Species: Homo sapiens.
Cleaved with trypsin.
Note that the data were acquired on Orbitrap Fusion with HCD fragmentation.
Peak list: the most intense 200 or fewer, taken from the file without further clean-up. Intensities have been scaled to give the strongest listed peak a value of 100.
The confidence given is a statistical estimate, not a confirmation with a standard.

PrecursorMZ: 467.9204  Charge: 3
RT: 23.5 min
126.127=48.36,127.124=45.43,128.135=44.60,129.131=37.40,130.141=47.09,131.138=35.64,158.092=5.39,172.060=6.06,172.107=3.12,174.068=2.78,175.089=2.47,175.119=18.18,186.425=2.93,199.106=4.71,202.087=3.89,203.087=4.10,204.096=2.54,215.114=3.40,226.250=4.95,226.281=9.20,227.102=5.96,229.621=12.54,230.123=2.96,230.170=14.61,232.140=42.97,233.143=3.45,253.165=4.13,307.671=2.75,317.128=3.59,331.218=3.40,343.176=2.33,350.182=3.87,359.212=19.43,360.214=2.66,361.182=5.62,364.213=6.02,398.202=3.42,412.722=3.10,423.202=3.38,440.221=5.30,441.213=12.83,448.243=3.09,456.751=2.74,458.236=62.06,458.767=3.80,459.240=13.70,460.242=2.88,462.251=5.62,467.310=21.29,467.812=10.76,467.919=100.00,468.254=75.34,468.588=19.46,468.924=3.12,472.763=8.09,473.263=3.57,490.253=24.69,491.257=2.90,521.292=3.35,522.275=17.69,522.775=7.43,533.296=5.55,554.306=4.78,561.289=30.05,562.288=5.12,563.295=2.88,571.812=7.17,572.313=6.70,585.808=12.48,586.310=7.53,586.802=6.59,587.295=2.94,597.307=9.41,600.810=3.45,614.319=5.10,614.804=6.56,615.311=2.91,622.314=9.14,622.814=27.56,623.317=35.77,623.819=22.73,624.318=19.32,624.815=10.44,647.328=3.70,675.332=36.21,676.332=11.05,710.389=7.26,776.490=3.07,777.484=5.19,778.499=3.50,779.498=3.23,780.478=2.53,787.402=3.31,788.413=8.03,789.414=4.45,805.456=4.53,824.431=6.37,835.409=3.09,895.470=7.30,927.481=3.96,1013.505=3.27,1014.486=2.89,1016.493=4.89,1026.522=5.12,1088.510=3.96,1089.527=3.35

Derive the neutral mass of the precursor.
It comes to 1400.739 Da, via (m/z − 1.00728) × 3.

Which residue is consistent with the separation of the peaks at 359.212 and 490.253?
It works out to 131.041, which fits methionine (M) (residue mass 131.040).

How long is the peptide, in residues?
Its length is 10 residues.

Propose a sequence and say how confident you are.
#1 [+229.1629]-EMANLRPEGR (0.99)

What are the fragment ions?
126.127 reporter; 127.124 reporter; 128.135 reporter; 129.131 reporter; 130.141 reporter; 131.138 reporter; 158.092 y1-NH3; 175.119 y1; 199.106 internal PE-CO; 215.114 y2-NH3; 227.102 internal PE; 229.621 y4²⁺; 230.123 y4²⁺ isotope; 230.170 cleaved tag; 232.140 y2; 233.143 y2 isotope; 307.671 y5²⁺; 317.128 internal MAN; 331.218 a1; 343.176 y3-H2O; 359.212 b1; 360.214 b1 isotope; 361.182 y3; 364.213 y6²⁺; 412.722 y7-NH3²⁺; 440.221 y4-H2O; 441.213 y4-NH3; 448.243 y8-NH3²⁺; 456.751 y8²⁺; 458.236 y4; 459.240 y4 isotope; 460.242 y4 2nd isotope; 467.919 precursor³⁺; 468.254 precursor³⁺ isotope; 468.588 precursor³⁺ 2nd isotope; 468.924 precursor³⁺ 3rd isotope; 472.763 b6²⁺; 473.263 b6²⁺ isotope; 490.253 b2; 491.257 b2 isotope; 521.292 b7²⁺; 522.275 y9²⁺; 522.775 y9²⁺ isotope; 533.296 a3; 561.289 b3; 562.288 b3 isotope; 563.295 b3 2nd isotope; 585.808 b8²⁺; 586.310 b8²⁺ isotope; 597.307 y5-NH3; 614.319 b9²⁺; 675.332 b4; 676.332 b4 isotope; 710.389 y6-NH3; 788.413 b5; 789.414 b5 isotope; 824.431 y7-NH3; 895.470 y8-NH3; 927.481 b6-NH3; 1026.522 y9-NH3

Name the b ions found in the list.
b1, b2, b3, b4, b5, b6, b7, b8 and b9.

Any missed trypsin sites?
The peptide contains none.

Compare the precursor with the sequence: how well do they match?
We calculate m/z 467.9205, so the error is -0.3 ppm.